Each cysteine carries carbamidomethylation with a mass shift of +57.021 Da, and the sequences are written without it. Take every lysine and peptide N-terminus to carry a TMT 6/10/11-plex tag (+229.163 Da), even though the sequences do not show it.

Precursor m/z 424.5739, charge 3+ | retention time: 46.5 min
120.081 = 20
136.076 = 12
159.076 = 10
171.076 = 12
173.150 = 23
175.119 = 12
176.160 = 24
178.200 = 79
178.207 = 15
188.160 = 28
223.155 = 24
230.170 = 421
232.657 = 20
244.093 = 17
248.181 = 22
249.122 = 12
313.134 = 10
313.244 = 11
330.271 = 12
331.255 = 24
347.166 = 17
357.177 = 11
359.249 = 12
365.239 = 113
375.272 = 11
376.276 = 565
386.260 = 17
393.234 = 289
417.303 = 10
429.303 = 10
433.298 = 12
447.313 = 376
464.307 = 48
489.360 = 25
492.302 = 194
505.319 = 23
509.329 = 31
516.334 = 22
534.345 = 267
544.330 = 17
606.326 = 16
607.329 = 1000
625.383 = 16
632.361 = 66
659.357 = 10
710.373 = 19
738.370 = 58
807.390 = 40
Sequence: YVDMSAK
Reliability: 99%
Modifications: only the fixed ones
Elemental formula: C51[13C]8H96N10[15N]2O16S
Mass error: +0.1 ppm
Share of listed intensity explained: 84%
Bond coverage: 6 of 6
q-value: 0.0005
Protein match: ATP synthase peripheral stalk subunit OSCP, mitochondrial (Atp5po, Q9DB20)
Organism: Mus musculus
Observed mass: 1270.700 Da
Explained peaks: 136.076 = imm Y, 159.076 = int. SA, 230.170 = intact tag, 359.249 = y1-NH3, 365.239 = a1, 376.276 = y1, 393.234 = b1, 429.303 = y2-H2O, 447.313 = y2, 464.307 = a2, 492.302 = b2, 516.334 = y3-H2O, 534.345 = y3, 607.329 = b3, 710.373 = a4, 738.370 = b4, 807.390 = b5-H2O

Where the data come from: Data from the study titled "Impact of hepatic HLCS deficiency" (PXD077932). Species: Mus musculus. Sample details: run type: fraction series; material: liver; genotype: Hlcs floxed; time: 24 h fasted; tmt mix: eGFP-injected control and iCre-injected Hlcs liver knockout; fraction: 6. The peptides come from proteins digested with trypsin. Spectra were acquired by HCD fragmentation; the instrument was Orbitrap Fusion Lumos.